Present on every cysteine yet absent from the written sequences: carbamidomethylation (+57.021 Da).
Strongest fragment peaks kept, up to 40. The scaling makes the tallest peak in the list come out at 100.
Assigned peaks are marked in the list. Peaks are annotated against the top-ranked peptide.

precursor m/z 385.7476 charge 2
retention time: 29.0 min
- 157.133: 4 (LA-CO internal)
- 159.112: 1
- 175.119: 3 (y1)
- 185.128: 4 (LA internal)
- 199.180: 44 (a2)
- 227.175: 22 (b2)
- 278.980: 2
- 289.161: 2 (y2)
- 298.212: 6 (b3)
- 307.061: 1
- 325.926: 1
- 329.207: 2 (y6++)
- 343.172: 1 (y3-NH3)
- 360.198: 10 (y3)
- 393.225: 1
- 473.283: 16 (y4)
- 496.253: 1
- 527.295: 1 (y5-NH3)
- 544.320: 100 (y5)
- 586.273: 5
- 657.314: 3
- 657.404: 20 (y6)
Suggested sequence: ILALANR (prob. 0.99)
Mods: none | Monoisotopic mass: 769.4810 Da | Precursor mass error: -0.5 ppm | Intensity explained: 94% | Neutral mass: 769.481 Da | Stretches of unproven order: none

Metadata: Conditions of this sample: run type: standard. The fragmentation method was HCD. Source: synthetic peptides.